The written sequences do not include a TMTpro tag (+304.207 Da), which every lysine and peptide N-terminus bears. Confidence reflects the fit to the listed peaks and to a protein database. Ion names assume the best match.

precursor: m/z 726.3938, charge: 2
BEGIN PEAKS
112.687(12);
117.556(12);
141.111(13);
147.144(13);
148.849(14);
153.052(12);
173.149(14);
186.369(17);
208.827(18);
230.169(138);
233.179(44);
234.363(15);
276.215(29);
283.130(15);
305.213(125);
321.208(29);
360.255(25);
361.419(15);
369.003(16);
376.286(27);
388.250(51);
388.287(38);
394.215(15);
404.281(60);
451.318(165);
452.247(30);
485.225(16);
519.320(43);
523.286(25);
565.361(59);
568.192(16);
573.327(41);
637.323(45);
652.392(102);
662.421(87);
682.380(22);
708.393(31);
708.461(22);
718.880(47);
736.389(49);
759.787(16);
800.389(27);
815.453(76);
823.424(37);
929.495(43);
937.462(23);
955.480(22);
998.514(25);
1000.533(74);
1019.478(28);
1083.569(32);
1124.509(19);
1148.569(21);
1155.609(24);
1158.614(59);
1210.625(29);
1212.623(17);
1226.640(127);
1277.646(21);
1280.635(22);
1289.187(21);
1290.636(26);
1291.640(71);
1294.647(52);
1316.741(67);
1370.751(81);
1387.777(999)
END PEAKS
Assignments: 451.318 (y1 +K), 565.361 (y2 +N), 652.392 (y3 +S), 815.453 (y4 +Y), 929.495 (y5 +N), 1000.533 (y6 +A), 452.247 (b1 +M[Oxidation]), 523.286 (b2 +A), 637.323 (b3 +N), 800.389 (b4 +Y), 573.327 (b3-CH4SO), 736.389 (b4-CH4SO), 823.424 (b5-CH4SO), 937.462 (b6-CH4SO), 305.213 (tag ion)
Peptide: M[Oxidation]ANYSNK
Reliability: confident
Lower-ranked matches: none close
Calculated monoisotopic mass: 1450.7735 Da
Share of listed intensity explained: 25%
Bonds covered: 6 of 6
Precursor neutral mass: 1450.773 Da
Residues whose order the peaks leave open: none

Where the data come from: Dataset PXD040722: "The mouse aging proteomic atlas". Source organism: Mus musculus. Conditions of this sample: strain: C57BL/6J; genotype: wild type; mixed in run: ages 6, 15, 24 and 30 months. Digestion: trypsin. Instrument of acquisition: Orbitrap Fusion Lumos.